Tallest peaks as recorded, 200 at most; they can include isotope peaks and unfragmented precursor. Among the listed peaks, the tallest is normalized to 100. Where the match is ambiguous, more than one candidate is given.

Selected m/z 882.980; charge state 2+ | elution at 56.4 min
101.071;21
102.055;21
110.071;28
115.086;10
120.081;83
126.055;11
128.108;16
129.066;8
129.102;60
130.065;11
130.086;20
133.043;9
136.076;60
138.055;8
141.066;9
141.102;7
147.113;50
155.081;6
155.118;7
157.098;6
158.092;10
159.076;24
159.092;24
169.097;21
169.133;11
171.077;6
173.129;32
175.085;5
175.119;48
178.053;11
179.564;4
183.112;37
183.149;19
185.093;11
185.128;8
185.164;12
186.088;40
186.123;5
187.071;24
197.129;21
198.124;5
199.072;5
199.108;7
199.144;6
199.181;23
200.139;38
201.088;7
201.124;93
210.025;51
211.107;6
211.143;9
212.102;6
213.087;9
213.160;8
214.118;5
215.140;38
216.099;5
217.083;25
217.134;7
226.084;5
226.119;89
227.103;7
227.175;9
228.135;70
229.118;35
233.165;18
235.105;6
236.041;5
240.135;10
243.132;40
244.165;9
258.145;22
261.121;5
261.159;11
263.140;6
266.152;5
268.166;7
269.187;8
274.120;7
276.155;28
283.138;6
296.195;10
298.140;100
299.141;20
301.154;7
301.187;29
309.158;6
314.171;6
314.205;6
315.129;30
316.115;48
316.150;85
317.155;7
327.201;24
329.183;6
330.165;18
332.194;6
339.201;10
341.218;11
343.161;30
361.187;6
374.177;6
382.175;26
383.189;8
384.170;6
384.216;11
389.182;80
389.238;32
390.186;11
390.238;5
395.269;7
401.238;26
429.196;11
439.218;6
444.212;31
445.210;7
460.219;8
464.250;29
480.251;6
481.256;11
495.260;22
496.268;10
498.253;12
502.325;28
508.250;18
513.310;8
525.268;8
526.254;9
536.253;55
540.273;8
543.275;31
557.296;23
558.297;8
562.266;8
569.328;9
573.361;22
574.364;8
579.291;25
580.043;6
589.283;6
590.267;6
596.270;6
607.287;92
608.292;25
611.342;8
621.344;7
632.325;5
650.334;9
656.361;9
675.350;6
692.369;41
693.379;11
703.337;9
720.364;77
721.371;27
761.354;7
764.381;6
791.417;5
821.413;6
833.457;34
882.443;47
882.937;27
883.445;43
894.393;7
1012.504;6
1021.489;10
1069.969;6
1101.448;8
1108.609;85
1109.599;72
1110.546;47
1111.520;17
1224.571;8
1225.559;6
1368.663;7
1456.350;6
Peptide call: VTDINLPQYFAIIEK isolated at M+1 (0.85) or VTDINLPQ[Deamidated]YFAIIEK (0.05)
Deamidation and a 13C precursor both add about 1 Da.
Elemental formula: C83H130N18O24; Share of listed intensity explained: 40%; Bonds covered: 9 of 14; Source protein: Coiled-coil domain-containing protein 63 (CCDC63, Q8NA47)
Assignments for the leading candidate: 147.113 is y1; 276.155 is y2; 389.238 is y3; 502.325 is y4; 573.361 is y5; 1108.609 is y9; 611.342 is y10++; 201.124 is b2; 316.150 is b3; 543.275 is b5; 656.361 is b6; 129.102 is y1-H2O; 130.086 is y1-NH3; 258.145 is y2-H2O; 183.112 is b2-H2O; 298.140 is b3-H2O; 525.268 is b5-H2O; 526.254 is b5-NH3; 173.129 is a2; 330.165 is TDI internal; 332.194 is FAI internal; 339.201 is LPQ internal; 341.218 is INL internal; 343.161 is DIN internal; 382.175 is YFA internal; 389.182 is PQY internal; 444.212 is TDIN internal; 495.260 is YFAI internal; 536.253 is PQYF internal; 607.287 is PQYFA internal; 101.071 is immonium Q; 102.055 is immonium E; 120.081 is immonium F; 136.076 is immonium Y; 299.141 is b3-H2O M+1; 317.155 is b3 M+1; 390.186 is PQY internal M+1; 390.238 is y3 M+1; 496.268 is YFAI internal M+1; 574.364 is y5 M+1; 608.292 is PQYFA internal M+1

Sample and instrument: This one is from Homo sapiens. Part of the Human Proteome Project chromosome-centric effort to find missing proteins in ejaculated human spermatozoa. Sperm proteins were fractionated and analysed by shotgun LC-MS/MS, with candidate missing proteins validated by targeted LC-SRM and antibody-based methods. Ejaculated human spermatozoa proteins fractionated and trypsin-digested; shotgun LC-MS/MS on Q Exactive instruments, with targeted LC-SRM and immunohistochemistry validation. Sample conditions: material: ejaculated spermatozoa. The sample was digested using trypsin. Fragmentation = HCD.